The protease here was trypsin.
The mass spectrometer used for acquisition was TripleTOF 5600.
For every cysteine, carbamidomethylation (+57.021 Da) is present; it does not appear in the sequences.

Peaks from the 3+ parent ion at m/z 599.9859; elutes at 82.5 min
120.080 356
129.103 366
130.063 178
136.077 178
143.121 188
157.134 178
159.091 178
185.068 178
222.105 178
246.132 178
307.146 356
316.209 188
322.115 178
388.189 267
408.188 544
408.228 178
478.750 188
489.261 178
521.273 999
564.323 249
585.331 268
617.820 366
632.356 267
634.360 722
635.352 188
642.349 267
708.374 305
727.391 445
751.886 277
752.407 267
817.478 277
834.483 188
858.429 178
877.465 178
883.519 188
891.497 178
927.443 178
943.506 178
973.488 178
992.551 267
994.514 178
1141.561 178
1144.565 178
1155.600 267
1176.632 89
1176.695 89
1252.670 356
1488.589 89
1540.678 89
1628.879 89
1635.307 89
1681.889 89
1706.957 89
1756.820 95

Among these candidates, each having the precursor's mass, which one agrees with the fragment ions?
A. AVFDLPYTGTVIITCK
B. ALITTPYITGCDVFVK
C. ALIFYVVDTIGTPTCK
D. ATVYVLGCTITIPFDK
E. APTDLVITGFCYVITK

Option A.

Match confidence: 99%
Annotation: y(2) (307.146), y(3) (408.188), y(4) (521.273), y(5) (634.360), y(7) (834.483), y(8) (891.497), y(9) (992.551), y(10) (1155.600), y(11) (1252.670), y(1)-18 (129.103), y(11)-18(2+) (617.820), a(2) (143.121), imm. F (120.080), imm. Y (136.077)